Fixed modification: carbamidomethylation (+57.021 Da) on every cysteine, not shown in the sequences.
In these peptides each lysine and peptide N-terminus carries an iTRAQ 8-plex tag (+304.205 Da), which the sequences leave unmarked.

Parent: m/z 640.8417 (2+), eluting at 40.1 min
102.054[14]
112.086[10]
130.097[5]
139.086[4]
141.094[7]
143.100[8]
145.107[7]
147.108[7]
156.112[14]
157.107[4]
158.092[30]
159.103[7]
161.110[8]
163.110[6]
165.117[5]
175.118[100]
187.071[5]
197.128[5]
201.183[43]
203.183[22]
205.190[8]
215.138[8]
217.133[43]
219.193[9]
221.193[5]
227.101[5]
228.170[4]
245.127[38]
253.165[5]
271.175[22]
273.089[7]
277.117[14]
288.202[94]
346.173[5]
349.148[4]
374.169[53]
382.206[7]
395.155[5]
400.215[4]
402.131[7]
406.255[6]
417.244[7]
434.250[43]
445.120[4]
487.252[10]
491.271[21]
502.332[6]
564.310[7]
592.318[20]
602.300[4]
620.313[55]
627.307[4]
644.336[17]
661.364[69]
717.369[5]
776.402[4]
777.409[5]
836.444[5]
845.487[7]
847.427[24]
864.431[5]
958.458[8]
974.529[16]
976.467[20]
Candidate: EGEPFELR [99%]
Modified residues: only the fixed ones
Mass error: -2.1 ppm
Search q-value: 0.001
Order not shown by the fragments: none
Assignments:
y1 +R: 175.118
y2 +L: 288.202
y3 +E: 417.244
y4 +F: 564.310
y5 +P: 661.364
y7 +GE: 847.427
b1 +E: 434.250
b2 +G: 491.271
b3 +E: 620.313
b4 +P: 717.369
b5 +F: 864.431
y1-H2O: 157.107
y1-NH3: 158.092
y2-NH3: 271.175
y3-NH3: 400.215
y5-NH3: 644.336
b3-H2O: 602.300
a1: 406.255
a3: 592.318
a5: 836.444
internal GE: 187.071
internal PF-CO: 217.133
internal EP: 227.101
internal PF: 245.127
internal FE: 277.117
internal EPF: 374.169
internal PFEL: 487.252
Imm-E: 102.054
Imm-R-NH3: 112.086

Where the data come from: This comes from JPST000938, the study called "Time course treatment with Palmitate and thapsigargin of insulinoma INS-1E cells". The sample originates from Rattus rattus. Sample details: material: INS-1E insulinoma cells; strain: INS-1E. Digestion enzyme: trypsin. Instrument = LTQ Orbitrap Velos; fragmentation = HCD.